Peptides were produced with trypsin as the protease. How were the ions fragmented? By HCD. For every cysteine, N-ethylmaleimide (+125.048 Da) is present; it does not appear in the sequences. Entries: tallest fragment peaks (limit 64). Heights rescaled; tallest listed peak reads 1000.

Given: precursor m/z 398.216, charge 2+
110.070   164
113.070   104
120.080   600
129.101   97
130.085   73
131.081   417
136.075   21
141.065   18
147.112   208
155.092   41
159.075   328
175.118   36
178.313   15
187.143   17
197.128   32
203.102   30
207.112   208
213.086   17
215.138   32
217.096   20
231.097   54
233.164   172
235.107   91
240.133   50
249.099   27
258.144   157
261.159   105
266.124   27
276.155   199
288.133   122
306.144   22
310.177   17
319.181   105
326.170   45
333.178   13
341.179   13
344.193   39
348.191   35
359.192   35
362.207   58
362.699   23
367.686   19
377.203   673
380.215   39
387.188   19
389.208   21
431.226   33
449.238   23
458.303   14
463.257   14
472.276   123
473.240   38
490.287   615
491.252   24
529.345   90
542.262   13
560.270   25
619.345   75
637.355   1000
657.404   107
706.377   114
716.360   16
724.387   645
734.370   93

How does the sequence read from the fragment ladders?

The neutral mass of the precursor (m/z 398.216, 2+) is 794.417 Da.

Stepping through the y ions from the C-terminus, beginning from water plus a proton (19.018):
y1 147.112: +128.094 = K
y2 276.155: +129.043 = E
y3 377.203: +101.048 = T
y4 490.287: +113.084 = L/I
y5 637.355: +147.068 = F
y6 724.387: +87.032 = S
Remainder from the last y ion to MH+: 71.04 = A

From the N-terminus, the b series, with one proton (1.007) as its origin:
b2 159.075: +158.068 = possibly A + S, or G + T
b3 306.144: +147.069 = F

The matching peptide is ASFLTEK; 794.417 Da is its calculated mass. The mass differences alone cannot distinguish L from I.

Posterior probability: 99%
Peaks accounted for: y1 (147.112), y2 (276.155), y3 (377.203), y4 (490.287), y5 (637.355), y5++ (319.181), y6 (724.387), y6++ (362.699), b2 (159.075), b3 (306.144), y1-H2O (129.101), y1-NH3 (130.085), y2-H2O (258.144), y3-H2O (359.192), y4-H2O (472.276), y5-H2O (619.345), y5-H2O++ (310.177), y6-H2O (706.377), b2-H2O (141.065), b3-H2O (288.133), a2 (131.081), p-H2O++ (389.208), int LT-CO (187.143), int LT-H2O (197.128), int TE-CO (203.102), int SF-CO (207.112), int TE-H2O (213.086), int LT (215.138), int SF-H2O (217.096), int TE (231.097), int FL-CO (233.164), int SF (235.107), int FL (261.159), int SFL (348.191), int FLT (362.207), int SFLT (449.238), int FLTE (491.252), imm. F (120.080)